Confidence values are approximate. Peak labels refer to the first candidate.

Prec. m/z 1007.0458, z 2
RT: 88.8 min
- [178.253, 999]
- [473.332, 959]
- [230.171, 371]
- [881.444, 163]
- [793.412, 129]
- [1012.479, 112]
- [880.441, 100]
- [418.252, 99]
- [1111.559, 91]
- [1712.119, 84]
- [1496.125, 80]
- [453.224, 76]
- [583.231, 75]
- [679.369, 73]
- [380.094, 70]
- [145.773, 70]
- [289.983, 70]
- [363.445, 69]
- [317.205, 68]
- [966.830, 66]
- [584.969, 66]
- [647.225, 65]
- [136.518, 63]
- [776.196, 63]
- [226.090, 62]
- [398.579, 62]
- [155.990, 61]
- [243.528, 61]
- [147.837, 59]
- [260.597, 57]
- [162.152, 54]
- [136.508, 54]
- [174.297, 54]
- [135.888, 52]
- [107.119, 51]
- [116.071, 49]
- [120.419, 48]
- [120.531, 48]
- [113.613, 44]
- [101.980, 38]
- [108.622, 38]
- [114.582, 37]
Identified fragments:
473.332	y2 +PK[TMT6plex]
317.205	b1 +[TMT6plex]-S
418.252	b2 +T
679.369	b4 +FN
793.412	b5 +N
880.441	b6 +S
230.171	whole tag
Call: [TMT6plex]-STFNNSMVTITDPK[TMT6plex]
Confidence: probable, 85%
PTMs: a TMT 6/10/11-plex tag on the N-terminus and a TMT 6/10/11-plex tag on K14 | Elemental formula: C82[13C]8H147N19[15N]2O28S | Theoretical neutral mass: 2012.0654 Da | Error: +5.8 ppm | Matched intensity: 36% | Cleavages seen: 6 of 13 | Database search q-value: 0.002 | Protein match: Small ribosomal subunit protein uS11 (rpsK, B8G1Z2) | Protein positions: 25-38 | Neutral mass: 2012.077 Da | Stretches of unproven order: F3-N4, M7-D12, P13-K14

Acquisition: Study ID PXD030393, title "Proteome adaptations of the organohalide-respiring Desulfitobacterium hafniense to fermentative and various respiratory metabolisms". Organism: Desulfitobacterium hafniense DCB-2. The sample: strain: DCB-2; material: cells; extract: OFF-Gel peptide fraction; fraction: 06. The digest was prepared with trypsin. Acquisition details: instrument Orbitrap Fusion Lumos, fragmentation HCD.